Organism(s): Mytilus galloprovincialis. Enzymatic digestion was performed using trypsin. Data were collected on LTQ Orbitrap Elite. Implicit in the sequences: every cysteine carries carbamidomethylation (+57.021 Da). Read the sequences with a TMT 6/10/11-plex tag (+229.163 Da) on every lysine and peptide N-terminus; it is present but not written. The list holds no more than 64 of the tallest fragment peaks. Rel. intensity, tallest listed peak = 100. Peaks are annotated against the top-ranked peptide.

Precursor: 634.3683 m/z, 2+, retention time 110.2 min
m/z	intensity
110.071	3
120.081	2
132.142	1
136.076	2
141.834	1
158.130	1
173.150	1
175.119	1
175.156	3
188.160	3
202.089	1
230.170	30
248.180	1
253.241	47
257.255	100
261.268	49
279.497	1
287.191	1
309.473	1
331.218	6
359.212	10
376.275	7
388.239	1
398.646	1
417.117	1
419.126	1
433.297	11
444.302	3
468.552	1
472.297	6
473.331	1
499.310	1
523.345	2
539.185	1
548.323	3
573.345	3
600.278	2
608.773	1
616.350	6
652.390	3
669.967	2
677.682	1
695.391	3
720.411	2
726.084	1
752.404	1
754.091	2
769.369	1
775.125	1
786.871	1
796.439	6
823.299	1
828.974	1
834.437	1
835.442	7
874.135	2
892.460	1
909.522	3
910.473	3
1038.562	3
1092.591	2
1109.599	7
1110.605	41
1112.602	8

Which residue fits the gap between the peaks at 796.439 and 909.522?
Spacing 113.083 -> leucine or isoleucine (L/I), residue mass 113.084.

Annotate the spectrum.
376.275 (y1+ +K) | 433.297 (y2+ +G) | 548.323 (y3+ +D) | 695.391 (y4+ +F) | 796.439 (y5+ +T) | 909.522 (y6+ +I) | 359.212 (b1+ +E) | 472.297 (b2+ +I) | 573.345 (b3+ +T) | 720.411 (b4+ +F) | 835.442 (b5+ +D) | 892.460 (b6+ +G) | 331.218 (a1+) | 444.302 (a2+) | 120.081 (imm(F)) | 230.170 (cleaved tag)

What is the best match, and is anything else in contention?
EITFDGK
Chance of being right: 0.99
Could also be: none in contention

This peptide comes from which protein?
SSD domain-containing protein (MGAL_10B013632, A0A8B6FSB6), residues 848 to 854.

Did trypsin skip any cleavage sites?
Zero missed sites.

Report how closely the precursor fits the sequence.
Calculated m/z 634.3686 implies an error of -0.4 ppm.